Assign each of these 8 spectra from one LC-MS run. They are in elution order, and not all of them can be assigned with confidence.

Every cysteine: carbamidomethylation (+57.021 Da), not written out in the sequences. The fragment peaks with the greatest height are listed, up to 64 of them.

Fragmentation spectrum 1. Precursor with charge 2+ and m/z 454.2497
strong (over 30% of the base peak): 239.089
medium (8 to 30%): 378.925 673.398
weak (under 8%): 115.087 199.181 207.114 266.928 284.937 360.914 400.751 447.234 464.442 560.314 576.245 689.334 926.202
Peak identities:
207.114 → a2
560.314 → y5
673.398 → y6
Proposed sequence: YAIADNIK - fair
Measured neutral mass: 906.485 Da

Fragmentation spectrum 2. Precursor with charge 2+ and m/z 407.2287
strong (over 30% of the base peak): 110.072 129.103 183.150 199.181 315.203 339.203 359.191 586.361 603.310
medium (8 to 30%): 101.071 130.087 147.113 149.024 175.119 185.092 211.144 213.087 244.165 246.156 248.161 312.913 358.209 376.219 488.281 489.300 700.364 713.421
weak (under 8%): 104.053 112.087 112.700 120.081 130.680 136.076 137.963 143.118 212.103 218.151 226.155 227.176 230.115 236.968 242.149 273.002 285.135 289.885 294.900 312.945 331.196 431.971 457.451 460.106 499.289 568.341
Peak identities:
112.087 → imm. R-NH3
175.119 → y1
183.150 → a2
211.144 → b2
246.156 → y2
488.281 → y4
603.310 → y5
700.364 → y6
Proposed sequence: IPDLEAR - fair
Measured neutral mass: 812.443 Da

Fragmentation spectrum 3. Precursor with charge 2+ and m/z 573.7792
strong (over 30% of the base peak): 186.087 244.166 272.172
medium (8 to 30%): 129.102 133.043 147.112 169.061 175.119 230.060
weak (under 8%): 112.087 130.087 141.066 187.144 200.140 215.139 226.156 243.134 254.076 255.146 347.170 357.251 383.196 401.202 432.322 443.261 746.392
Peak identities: no assignments
Proposed sequence: not identified
Measured neutral mass: 1145.544 Da

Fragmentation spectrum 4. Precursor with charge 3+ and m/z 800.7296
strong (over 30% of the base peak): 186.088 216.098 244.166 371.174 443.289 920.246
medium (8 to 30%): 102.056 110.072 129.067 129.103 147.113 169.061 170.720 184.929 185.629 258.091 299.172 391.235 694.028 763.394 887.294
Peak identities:
102.056 → imm. E
110.072 → imm. H
129.103 → y1-H2O
147.113 → y1
169.061 → b2-NH3
186.088 → b2
244.166 → y2
258.091 → int(PC)
299.172 → b3
371.174 → int(PCL)
391.235 → y3
Proposed sequence: GQLPVHGEYSSEQLNPCLFPK - good
Monoisotopic mass: 2399.1580 Da
Bonds covered: 5 of 20
Measured neutral mass: 2399.167 Da

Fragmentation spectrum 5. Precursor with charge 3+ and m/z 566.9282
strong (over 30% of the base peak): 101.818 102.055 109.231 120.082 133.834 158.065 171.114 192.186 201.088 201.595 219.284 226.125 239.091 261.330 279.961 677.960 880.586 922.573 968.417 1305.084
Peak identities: no assignments
Proposed sequence: no reliable match
Measured neutral mass: 1697.763 Da

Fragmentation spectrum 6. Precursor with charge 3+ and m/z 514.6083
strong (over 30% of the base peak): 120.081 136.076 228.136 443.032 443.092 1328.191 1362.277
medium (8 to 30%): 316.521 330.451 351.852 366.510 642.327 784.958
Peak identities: no assignments
Proposed sequence: no confident match
Measured neutral mass: 1540.803 Da

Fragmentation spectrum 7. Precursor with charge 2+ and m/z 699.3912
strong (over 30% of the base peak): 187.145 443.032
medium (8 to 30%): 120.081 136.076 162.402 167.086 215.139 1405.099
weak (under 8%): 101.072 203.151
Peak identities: no assignments
Proposed sequence: no peptide assigned
Measured neutral mass: 1396.768 Da

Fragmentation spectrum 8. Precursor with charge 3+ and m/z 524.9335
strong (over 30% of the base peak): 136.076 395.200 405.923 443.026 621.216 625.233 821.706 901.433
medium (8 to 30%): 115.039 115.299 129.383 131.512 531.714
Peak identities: no assignments
Proposed sequence: unknown
Measured neutral mass: 1571.779 Da

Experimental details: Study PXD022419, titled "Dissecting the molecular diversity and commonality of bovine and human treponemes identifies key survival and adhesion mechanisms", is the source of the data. Conditions of this sample: material: cell pellet. Enzyme used for proteolysis: trypsin. Instrument used: Q Exactive.